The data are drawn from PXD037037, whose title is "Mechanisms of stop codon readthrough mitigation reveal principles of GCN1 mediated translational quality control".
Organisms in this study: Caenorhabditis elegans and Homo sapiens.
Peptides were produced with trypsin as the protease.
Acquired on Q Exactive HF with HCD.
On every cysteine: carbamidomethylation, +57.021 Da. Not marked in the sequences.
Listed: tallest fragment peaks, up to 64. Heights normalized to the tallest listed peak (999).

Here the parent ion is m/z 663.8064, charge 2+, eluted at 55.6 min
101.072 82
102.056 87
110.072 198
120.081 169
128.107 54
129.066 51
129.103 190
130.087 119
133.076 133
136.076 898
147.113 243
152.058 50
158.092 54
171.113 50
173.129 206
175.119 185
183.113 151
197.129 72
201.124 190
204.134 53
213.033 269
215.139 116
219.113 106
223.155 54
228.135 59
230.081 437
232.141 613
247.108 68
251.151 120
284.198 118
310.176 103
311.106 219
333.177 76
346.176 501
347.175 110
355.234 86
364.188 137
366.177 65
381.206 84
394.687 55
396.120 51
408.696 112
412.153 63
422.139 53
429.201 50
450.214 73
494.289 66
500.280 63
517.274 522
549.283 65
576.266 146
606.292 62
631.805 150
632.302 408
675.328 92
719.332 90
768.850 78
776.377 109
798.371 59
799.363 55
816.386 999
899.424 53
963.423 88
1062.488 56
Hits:
  VTYM[+15.9949]PSN[+0.9840]GIDGR (firm)
PTMs: oxidation on M4 and deamidation on N7 | Precursor mass error: +4.6 ppm | Explained intensity: 57% | Taxon: Caenorhabditis elegans | Neutral mass: 1325.598 Da | Residues the ladder does not order: V1-T2, G8-D10
Fragment assignments: y1 at 175.119; y2 at 232.141; y5 at 517.274; y6 at 632.302; y7 at 719.332; y8 at 816.386; y8++ at 408.696; y9 at 963.423; b2 at 201.124; b3 at 364.188; y1-NH3 at 158.092; y8-H2O at 798.371; y8-NH3 at 799.363; y9-CH4SO at 899.424; y10-CH4SO at 1062.488; b2-H2O at 183.113; b3-H2O at 346.176; a2 at 173.129; parent-CH4SO++ at 631.805; int GI at 171.113; int YM[+15.9949] at 311.106; int TYM[+15.9949] at 412.153; Imm-Y at 136.076